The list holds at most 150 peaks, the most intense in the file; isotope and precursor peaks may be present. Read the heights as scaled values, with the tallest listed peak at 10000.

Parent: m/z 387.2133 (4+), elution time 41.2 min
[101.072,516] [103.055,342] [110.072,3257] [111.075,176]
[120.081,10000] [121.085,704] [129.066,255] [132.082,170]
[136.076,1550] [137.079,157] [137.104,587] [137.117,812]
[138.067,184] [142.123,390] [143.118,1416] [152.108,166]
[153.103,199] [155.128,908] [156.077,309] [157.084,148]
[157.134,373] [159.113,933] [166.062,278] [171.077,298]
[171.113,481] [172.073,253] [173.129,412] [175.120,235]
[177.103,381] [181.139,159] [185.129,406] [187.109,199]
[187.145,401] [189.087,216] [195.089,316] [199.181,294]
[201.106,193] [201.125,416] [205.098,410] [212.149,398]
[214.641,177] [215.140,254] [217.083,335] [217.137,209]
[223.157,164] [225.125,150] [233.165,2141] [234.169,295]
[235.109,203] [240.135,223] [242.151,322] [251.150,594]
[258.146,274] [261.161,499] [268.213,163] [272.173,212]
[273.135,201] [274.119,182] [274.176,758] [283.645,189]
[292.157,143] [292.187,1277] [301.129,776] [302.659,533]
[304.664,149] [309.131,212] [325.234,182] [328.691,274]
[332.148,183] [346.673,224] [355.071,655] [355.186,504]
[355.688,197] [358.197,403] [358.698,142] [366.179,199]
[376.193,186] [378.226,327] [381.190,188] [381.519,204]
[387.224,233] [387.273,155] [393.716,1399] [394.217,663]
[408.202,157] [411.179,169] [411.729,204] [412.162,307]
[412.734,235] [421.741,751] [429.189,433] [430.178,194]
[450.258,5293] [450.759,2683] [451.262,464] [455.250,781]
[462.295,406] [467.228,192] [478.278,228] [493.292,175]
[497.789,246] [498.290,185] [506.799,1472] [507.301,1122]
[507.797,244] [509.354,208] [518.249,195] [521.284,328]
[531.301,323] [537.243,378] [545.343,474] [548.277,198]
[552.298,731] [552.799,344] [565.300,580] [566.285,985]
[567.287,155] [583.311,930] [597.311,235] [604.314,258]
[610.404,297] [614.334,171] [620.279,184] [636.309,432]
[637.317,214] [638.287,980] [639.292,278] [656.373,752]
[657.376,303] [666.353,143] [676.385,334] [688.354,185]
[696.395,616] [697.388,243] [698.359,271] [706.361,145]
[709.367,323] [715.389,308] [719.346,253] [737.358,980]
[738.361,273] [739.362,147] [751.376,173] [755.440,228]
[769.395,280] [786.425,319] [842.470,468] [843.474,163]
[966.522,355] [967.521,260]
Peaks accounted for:
m/z 155.128: y1+ +K[Label:13C(6)15N(2)]
m/z 292.187: y2+ +H
m/z 455.250: y3+ +Y
m/z 583.311: y4+ +Q
m/z 292.157: y4++
m/z 696.395: y5+ +L
m/z 966.522: y8+ +GNV
m/z 552.298: y9++ +H
m/z 666.353: y11++ +DI
m/z 215.140: b2+ +LT
m/z 751.376: b7+
m/z 376.193: b7++
m/z 137.117: y1-H2O+
m/z 274.176: y2-H2O+
m/z 565.300: y4-H2O+
m/z 566.285: y4-NH3+
m/z 283.645: y4-NH3++
m/z 187.145: a2+
m/z 101.072: immonium Q
m/z 110.072: immonium H
m/z 136.076: immonium Y
m/z 111.075: immonium H isotope
m/z 137.079: immonium Y isotope
m/z 552.799: y9++ isotope
m/z 567.287: y4-NH3+ isotope
m/z 967.521: y8+ isotope
Call: LTDIHGNVLQYHK[Label:13C(6)15N(2)], 0.98
Mods: a heavy SILAC label on K13 | Elemental formula: C63[13C]6H108N18[15N]2O20 | Calculated monoisotopic mass: 1544.8191 Da | Error: +3.2 ppm | Share of listed intensity explained: 21% | Neutral mass: 1544.824 Da | Order not shown by the fragments: L1-T2, D3-I4, G6-N7

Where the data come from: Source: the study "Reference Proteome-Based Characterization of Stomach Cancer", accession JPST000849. Sample species: Homo sapiens. Conditions of this sample: strain: SNU-16; material: cells; health: stomach cancer; fraction: fraction 6. Proteolytic enzyme: trypsin. The instrument was Q Exactive, and the fragmentation method was HCD.